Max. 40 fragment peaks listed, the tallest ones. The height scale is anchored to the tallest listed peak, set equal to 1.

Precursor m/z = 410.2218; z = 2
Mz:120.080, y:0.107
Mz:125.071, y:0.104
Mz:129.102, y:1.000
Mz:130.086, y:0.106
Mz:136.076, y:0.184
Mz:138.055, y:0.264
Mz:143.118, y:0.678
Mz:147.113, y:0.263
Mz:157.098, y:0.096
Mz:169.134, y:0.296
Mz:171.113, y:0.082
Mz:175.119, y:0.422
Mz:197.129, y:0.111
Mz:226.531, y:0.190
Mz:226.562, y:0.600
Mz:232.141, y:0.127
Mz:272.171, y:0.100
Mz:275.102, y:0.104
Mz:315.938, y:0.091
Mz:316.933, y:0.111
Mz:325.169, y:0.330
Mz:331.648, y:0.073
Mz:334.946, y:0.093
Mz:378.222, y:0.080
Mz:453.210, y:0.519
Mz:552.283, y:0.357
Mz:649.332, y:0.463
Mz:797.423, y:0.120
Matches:
  GLPVYDR, fairly confident, 90%
Share of listed intensity explained: 49%
Cleavages seen: 4 of 6
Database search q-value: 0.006
Peak labels:
175.12	y1
453.21	y3
552.28	y4
649.33	y5
325.17	y5^2
171.11	b2
143.12	a2
169.13	PV-CO internal
197.13	PV internal
136.08	imm. Y

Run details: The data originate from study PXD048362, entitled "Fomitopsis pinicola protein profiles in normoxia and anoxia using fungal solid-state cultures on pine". Species of origin: Fomitopsis pinicola. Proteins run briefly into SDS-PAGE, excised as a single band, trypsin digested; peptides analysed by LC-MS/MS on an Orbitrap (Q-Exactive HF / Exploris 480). Proteins were subjected to digestion with trypsin. Instrument: Orbitrap Exploris 480.